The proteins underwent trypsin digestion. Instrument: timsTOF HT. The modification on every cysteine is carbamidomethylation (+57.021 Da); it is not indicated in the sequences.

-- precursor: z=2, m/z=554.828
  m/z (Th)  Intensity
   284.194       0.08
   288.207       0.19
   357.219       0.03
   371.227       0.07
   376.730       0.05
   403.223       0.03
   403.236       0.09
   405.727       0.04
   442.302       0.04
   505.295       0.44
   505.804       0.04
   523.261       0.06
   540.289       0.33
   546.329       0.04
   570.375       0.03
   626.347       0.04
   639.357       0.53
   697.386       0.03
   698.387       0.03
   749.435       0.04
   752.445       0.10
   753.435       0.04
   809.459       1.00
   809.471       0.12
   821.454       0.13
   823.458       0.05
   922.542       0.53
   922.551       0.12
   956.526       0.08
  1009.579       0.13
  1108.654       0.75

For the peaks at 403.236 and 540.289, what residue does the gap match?
The step is 137.053; histidine (H) has residue mass 137.059 and matches it.

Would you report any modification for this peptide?
No modifications to list.

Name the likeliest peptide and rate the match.
VSLGLVHDLR
Reliability: confident

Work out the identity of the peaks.
y2 (288.207), b4 (357.219), y6++ (376.730), y3 (403.236), y9++ (505.295), y4-NH3 (523.261), y4 (540.289), y5 (639.357), y6 (752.445), y7 (809.459), b8 (821.454), y8 (922.551), y9 (1009.579), prec (1108.654)